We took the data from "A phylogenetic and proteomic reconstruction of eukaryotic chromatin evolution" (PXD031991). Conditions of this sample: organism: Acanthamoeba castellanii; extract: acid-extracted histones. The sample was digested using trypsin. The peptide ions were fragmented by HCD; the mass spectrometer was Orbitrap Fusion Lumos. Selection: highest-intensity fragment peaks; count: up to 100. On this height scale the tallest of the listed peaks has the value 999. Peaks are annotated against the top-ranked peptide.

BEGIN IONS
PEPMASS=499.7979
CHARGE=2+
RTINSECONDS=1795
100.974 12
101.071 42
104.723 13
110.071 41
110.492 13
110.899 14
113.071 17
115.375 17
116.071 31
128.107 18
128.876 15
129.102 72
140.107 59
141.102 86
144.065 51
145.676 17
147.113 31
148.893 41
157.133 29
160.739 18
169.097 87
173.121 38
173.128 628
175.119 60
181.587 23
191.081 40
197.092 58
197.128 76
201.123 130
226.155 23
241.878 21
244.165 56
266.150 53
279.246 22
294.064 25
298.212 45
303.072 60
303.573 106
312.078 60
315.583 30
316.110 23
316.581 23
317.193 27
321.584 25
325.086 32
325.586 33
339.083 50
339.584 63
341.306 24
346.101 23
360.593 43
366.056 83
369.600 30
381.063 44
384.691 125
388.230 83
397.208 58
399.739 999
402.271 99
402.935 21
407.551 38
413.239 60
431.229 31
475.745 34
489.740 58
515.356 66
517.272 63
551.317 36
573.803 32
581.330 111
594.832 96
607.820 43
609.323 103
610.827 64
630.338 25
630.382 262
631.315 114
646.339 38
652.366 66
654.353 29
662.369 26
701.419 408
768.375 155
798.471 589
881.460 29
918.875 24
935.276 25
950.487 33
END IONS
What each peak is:
ion	m/z
y1-H2O	129.10
internal-PA-CO	141.10
y1	147.11
internal-PA	169.10
a2	173.13
internal-VP	197.13
b2	201.12
internal-LK[Propionyl]	298.21
internal-PADL	397.21
y7^2	399.74
y3	402.27
internal-DLK[Propionyl]	413.24
y4	515.36
internal-PADLK[Propionyl]	581.33
y5	630.38
internal-PADLK[Propionyl]A	652.37
y6	701.42
y7	798.47
Peptide: TVPADLK[Propionyl]AK
Conf.: 0.85
Could also be: TVPADLKAK[Propionyl], probability 0.05
Too few site-determining ions to place the modification firmly.
Elemental formula: C45H79N11O14
Calculated monoisotopic mass: 997.5808 Da
Mass error: +0.5 ppm
Bond coverage: 6 of 8
Protein: Uncharacterized protein (NVIE_022490, A0A060HMY1)
Protein positions: 11-19
Observed mass: 997.581 Da